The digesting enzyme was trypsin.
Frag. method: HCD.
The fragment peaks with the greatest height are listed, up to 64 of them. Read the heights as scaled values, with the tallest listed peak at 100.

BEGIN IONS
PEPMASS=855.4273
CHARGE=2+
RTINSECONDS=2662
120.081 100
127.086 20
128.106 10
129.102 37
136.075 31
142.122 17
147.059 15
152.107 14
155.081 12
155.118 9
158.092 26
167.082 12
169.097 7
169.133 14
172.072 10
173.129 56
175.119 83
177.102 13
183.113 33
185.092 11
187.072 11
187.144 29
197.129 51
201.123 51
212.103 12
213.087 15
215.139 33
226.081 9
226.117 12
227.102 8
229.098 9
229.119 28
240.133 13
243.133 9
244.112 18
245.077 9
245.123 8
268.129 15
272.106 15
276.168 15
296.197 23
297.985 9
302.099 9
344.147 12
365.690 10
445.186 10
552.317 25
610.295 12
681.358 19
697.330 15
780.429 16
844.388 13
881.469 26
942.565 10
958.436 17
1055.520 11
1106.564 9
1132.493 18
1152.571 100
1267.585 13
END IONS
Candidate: LTVEDPC(pam)TVEYITR - fairly confident, 90%
Mods: propionamide on C7 | Formula: C74H120N18O26S | Calculated monoisotopic mass: 1708.8342 Da | Precursor mass error: +3.4 ppm | Backbone bonds with an ion: 10 of 13
Ions assigned: y1 at 175.119, y2 at 276.168, y4 at 552.317, y5 at 681.358, y6 at 780.429, y7 at 881.469, y8 at 1055.520, y9 at 1152.571, y10 at 1267.585, b2 at 215.139, y1-NH3 at 158.092, b2-H2O at 197.129, b3-H2O at 296.197, a2 at 187.144, internal-VED at 344.147, imm(Y) at 136.075